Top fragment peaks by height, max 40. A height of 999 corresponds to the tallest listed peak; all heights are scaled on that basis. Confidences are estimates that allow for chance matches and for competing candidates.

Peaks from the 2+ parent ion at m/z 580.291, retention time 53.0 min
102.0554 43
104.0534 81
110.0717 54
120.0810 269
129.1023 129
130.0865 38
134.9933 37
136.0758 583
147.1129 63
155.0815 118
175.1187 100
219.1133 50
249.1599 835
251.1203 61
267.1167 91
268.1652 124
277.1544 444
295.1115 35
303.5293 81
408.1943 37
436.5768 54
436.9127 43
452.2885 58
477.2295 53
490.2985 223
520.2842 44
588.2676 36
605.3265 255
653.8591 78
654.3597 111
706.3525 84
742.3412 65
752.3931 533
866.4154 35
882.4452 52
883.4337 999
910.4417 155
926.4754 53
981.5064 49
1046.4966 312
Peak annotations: 104.0534 (imm M); 120.0810 (imm F); 136.0758 (imm Y); 175.1187 (y1); 249.1599 (a2); 267.1167 (YM-CO internal); 277.1544 (b2); 295.1115 (YM internal); 408.1943 (b3); 490.2985 (y4); 605.3265 (y5); 752.3931 (y6); 883.4337 (y7); 1046.4966 (y8)
Best candidate: IYMFDTTLR
Estimated confidence: 90%
PTMs: none
Elemental formula: C53H82N12O15S
Intensity explained: 73%
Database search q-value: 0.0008
From protein: 2-isopropylmalate synthase (leuA, A0ABT6TLH5)
Position in protein: 4-12
Observed mass: 1158.567 Da
Residues the ladder does not order: T6-L8

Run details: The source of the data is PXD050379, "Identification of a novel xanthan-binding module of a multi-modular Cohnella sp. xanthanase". Sample species: Cohnella sp. A xanthan-degrading Cohnella sp. isolate from spoiled food thickener was grown on LB, glucose mineral medium or xanthan mineral medium. Culture supernatant secretomes (three biological replicates per medium) were compared by label-free proteomics to find xanthan-induced enzymes, leading to the xanthanase CspXan9 and its novel CBM66 xanthan-binding module. Recorded for this sample: strain: 56 VKM B-36720; genome: JAZDQE000000000; material: culture supernatant (secretome); extract: in-gel tryptic digest. The sample was digested using trypsin. Mass spectrometer: Q Exactive HF. Fragmentation method: HCD.